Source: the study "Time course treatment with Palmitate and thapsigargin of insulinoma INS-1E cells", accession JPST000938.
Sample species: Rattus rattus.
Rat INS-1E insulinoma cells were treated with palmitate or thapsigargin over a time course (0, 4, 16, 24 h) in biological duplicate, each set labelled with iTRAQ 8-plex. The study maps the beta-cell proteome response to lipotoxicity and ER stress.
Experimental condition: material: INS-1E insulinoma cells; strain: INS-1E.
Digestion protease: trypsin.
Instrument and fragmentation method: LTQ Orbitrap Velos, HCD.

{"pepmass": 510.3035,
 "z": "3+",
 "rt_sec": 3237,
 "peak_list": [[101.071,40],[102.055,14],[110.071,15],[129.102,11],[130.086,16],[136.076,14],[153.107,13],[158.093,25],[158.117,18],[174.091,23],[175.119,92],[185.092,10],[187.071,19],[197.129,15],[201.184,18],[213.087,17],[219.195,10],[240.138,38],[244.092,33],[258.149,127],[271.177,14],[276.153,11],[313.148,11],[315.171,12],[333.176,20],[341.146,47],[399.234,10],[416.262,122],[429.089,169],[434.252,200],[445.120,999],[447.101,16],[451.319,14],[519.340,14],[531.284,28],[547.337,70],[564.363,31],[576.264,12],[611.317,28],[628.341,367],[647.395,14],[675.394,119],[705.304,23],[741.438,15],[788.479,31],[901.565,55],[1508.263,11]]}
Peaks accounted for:
| m/z | ion |
|---|---|
| 175.119 | y1 +R |
| 416.262 | y3 +QL |
| 531.284 | y4 +D |
| 628.341 | y5 +P |
| 434.252 | b1 +[iTRAQ8plex]-E |
| 547.337 | b2 +L |
| 675.394 | b3 +Q |
| 788.479 | b4 +L |
| 901.565 | b5 +I |
| 158.093 | y1-NH3 |
| 271.177 | y2-NH3 |
| 399.234 | y3-NH3 |
| 611.317 | y5-NH3 |
| 519.340 | a2 |
| 647.395 | a3 |
| 341.146 | int(PDQ) |
| 101.071 | imm Q |
| 102.055 | imm E |
Ranked matches:
1. [iTRAQ8plex]-ELQLIPDQLR - 99%
Modifications: an iTRAQ 8-plex tag on the N-terminus; Calculated mass: 1527.8927 Da; Precursor mass error: -2.7 ppm; Protein match: Nuclear pore complex protein Nup88 (Nup88, O08658)